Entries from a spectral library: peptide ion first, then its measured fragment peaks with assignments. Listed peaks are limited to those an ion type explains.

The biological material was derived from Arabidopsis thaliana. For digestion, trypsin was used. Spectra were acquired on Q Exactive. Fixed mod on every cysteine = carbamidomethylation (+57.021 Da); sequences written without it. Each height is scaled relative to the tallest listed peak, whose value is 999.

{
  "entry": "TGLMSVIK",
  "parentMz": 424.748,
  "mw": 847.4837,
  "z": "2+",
  "msms": [[60.045,13,"imm(S)"],[72.082,396,"imm(V)"],[74.061,433,"a1+"],[84.081,184,"imm(K-NH3)"],[86.097,999,"imm(L/I)"],[104.053,71,"imm(M)"],[129.102,145,"y1-H2O+"],[130.086,112,"y1-NH3+"],[131.082,85,"a2+"],[143.118,42,"internal-GL-CO"],[147.113,164,"y1+"],[159.077,105,"b2+"],[171.113,20,"internal-GL"],[187.108,14,"internal-SV"],[260.196,95,"y2+"],[272.162,13,"b3+"],[318.150,22,"internal-MSV"],[446.297,57,"y4+"],[577.339,69,"y5+"],[747.439,18,"y7+"]]
}
ID confidence: very strong